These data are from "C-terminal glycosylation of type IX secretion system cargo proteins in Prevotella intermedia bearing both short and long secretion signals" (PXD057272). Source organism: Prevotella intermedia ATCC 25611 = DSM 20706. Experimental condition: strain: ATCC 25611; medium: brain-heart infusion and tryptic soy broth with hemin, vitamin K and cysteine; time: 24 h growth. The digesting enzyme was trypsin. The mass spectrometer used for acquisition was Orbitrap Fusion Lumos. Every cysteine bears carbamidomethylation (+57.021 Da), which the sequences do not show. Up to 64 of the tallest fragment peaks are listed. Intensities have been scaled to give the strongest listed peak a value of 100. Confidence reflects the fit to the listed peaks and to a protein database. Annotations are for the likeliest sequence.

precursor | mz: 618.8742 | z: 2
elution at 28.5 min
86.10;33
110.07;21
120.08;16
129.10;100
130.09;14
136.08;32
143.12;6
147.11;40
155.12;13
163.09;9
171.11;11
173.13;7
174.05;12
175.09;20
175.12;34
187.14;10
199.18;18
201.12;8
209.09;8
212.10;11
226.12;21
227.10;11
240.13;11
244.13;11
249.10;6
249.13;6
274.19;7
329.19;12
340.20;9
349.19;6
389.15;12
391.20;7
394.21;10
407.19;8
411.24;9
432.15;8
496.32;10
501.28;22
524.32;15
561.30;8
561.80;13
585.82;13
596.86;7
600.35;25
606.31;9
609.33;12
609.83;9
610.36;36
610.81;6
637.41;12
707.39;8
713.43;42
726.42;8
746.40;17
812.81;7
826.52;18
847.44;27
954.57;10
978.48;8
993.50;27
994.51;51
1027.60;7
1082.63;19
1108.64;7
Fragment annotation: {"175.12": "y1+ +R", "329.19": "y3+ +PG", "501.28": "y5+ +AT", "600.35": "y6+ +V", "713.43": "y7+ +I", "826.52": "y8+ +I", "954.57": "y9+ +Q", "1082.63": "y11+ +GA", "155.12": "b1+ +[+26.0157]-K", "411.24": "b4+ +GAQ", "524.32": "b5+ +I", "637.41": "b6+ +I", "394.21": "b4-NH3+", "496.32": "a5+", "610.36": "precursor-NH3++", "86.10": "imm(L/I)"}
Assignment: [+26.0157]-KGAQIIVATPGR
Est. probability: 75%